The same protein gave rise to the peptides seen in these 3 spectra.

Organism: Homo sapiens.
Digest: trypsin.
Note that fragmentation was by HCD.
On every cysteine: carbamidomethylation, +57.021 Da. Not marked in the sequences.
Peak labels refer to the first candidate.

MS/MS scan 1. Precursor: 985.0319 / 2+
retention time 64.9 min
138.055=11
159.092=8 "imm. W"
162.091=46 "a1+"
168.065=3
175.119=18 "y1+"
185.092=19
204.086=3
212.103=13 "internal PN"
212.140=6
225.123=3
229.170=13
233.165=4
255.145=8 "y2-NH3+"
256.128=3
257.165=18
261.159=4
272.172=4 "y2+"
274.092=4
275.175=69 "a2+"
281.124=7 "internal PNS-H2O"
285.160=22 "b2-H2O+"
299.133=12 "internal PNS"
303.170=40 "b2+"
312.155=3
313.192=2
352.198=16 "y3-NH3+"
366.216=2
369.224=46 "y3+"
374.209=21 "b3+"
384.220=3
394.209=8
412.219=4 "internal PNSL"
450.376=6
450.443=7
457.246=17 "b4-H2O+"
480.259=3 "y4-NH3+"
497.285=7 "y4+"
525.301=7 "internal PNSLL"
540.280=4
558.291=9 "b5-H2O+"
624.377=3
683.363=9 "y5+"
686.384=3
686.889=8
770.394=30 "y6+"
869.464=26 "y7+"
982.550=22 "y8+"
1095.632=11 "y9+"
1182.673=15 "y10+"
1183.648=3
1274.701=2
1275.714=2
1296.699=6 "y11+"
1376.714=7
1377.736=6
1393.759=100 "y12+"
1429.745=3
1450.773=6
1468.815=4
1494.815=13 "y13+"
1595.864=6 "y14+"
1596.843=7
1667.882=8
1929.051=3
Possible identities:
#1 (+42.01)-FLATTPNSLLVSWQPPR - confident, 99%

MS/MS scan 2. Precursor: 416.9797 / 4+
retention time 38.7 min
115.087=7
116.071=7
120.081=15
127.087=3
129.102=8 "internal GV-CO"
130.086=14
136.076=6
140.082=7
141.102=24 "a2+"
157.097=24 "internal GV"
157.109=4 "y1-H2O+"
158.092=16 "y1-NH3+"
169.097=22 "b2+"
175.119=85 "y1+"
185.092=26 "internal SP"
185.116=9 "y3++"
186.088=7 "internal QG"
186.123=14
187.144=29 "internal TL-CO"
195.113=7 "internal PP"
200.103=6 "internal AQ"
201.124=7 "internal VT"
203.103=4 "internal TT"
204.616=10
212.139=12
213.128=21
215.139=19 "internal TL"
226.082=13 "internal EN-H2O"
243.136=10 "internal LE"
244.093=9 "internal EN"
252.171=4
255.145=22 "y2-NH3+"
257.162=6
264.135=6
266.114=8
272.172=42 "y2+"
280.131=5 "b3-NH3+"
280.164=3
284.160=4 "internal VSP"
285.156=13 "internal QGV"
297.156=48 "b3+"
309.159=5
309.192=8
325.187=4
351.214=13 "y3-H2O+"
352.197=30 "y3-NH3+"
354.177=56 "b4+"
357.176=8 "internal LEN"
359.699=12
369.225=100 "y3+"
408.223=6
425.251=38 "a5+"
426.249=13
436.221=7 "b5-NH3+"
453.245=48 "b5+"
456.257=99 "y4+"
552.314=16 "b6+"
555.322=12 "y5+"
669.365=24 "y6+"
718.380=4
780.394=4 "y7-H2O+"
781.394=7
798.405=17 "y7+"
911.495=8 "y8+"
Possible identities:
#1 PAQGVVTTLENVSPPR - confident, 99%

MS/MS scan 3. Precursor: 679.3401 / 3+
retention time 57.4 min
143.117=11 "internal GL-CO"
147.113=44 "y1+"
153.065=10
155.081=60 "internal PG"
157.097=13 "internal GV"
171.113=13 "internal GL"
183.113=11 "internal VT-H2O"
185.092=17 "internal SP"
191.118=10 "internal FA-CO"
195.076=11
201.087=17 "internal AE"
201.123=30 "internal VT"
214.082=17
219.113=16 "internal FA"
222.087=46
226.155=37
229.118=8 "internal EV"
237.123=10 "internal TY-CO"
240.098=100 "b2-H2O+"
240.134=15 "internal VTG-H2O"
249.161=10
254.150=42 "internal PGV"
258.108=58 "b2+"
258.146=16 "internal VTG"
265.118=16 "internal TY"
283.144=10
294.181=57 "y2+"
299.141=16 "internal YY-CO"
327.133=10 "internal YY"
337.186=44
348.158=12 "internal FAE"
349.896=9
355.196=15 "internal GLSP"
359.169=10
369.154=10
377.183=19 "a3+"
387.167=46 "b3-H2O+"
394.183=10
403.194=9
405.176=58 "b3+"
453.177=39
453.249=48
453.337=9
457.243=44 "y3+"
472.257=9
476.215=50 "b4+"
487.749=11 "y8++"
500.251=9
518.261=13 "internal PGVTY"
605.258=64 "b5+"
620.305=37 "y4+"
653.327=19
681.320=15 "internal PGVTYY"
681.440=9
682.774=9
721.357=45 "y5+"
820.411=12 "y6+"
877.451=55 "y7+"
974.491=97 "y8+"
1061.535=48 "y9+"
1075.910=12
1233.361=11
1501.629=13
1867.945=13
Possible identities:
#1 (+42.01)-NTFAEVTGLSPGVTYYFK - confident, 99%

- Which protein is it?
  Fibronectin (FN1, P02751).